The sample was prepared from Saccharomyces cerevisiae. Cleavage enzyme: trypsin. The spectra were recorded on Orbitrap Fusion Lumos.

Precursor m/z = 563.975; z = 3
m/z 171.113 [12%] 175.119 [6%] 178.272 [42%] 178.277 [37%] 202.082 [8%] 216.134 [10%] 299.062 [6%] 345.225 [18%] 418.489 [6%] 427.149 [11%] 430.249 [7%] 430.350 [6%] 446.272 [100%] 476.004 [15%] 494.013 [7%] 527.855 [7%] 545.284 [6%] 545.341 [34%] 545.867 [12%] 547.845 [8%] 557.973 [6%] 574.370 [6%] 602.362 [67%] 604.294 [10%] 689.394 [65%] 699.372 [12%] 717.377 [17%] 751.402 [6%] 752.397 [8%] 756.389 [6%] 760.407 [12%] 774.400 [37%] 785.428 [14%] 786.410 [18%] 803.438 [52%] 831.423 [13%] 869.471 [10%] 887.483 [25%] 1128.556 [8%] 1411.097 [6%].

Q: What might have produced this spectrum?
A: GISKTTEGLNSGVTGLR (0.99)

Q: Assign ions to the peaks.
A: 175.119 (y1), 345.225 (y3), 446.272 (y4), 545.341 (y5), 602.362 (y6), 689.394 (y7), 803.438 (y8), 760.407 (y15++), 171.113 (b2), 717.377 (b7), 774.400 (b8), 887.483 (b9), 785.428 (y8-H2O), 786.410 (y8-NH3), 751.402 (y15-H2O++), 699.372 (b7-H2O), 756.389 (b8-H2O), 869.471 (b9-H2O), 1128.556 (b12-NH3), 557.973 (parent-H2O+++), 202.082 (internal-NS), 216.134 (internal-SK)

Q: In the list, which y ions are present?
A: y1, y3, y4, y5, y6, y7, y8 and y15.

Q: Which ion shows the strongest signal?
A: m/z: 446.272 | Ion: y4 | Description: the last 4 residues (TGLR), charge 1+

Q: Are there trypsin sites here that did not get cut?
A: 1 skipped, after K4.

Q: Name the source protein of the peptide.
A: DNA replication licensing factor MCM6 (MCM6, P53091), residues 425 to 441.